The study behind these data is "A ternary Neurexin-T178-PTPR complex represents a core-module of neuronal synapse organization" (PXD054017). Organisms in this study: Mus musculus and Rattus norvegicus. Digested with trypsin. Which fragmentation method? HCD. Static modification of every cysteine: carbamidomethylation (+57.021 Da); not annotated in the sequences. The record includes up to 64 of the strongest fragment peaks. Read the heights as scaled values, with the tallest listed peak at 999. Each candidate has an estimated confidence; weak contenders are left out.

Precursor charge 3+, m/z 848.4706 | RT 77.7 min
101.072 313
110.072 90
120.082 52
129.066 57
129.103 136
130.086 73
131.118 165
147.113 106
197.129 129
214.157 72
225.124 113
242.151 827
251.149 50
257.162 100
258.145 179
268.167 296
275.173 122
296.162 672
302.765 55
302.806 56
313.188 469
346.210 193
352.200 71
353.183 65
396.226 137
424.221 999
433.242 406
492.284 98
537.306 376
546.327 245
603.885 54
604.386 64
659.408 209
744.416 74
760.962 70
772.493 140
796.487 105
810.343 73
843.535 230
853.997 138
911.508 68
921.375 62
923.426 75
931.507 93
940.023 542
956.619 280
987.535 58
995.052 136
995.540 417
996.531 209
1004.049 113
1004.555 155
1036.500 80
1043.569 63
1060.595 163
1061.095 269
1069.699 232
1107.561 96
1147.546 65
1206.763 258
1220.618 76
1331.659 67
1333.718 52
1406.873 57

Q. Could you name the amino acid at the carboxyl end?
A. Lysine [K].

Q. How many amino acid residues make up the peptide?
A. Number of residues: 24.

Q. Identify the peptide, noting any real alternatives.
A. [Gln->pyro-Glu]-QALQLQGDDANSLHLLALLLSAQK [99%]

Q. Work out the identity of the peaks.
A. 101.07 -> immonium Q, 110.07 -> immonium H, 129.10 -> y1-H2O, 130.09 -> y1-NH3, 147.11 -> y1, 214.16 -> int. LQ-CO, 242.15 -> int. LQ, 251.15 -> int. LH, 257.16 -> y2-H2O, 258.15 -> y2-NH3, 268.17 -> a3, 275.17 -> y2, 296.16 -> b3, 313.19 -> int. ALQ, 346.21 -> y3, 396.23 -> a4, 424.22 -> b4, 433.24 -> y4, 537.31 -> b5, 546.33 -> y5, 603.89 -> y11²⁺, 604.39 -> y11²⁺ iso1, 659.41 -> y6, 760.96 -> y14²⁺, 772.49 -> y7, 796.49 -> y15²⁺, 843.54 -> y8, 854.00 -> y16²⁺, 911.51 -> y17²⁺, 931.51 -> y18-NH3²⁺, 940.02 -> y18²⁺, 956.62 -> y9, 995.05 -> y19-H2O²⁺, 995.54 -> y19-NH3²⁺, 1004.05 -> y19²⁺, 1004.56 -> y19²⁺ iso1, 1060.60 -> y20²⁺, 1061.10 -> y20²⁺ iso1, 1069.70 -> y10, 1206.76 -> y11, 1406.87 -> y13

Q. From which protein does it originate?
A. Tetratricopeptide repeat protein 7B (Ttc7b, E9Q6P5, Mus musculus), residues 540 to 563; the same sequence is also encoded elsewhere (other genes: 1).

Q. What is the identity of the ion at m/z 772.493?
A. At m/z 772.493: y7, corresponding to the last 7 residues (LLLSAQK), charge 1+.

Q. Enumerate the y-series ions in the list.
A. y1, y2, y3, y4, y5, y6, y7, y8, y9, y10, y11, y13, y14, y15, y16, y17, y18, y19 and y20.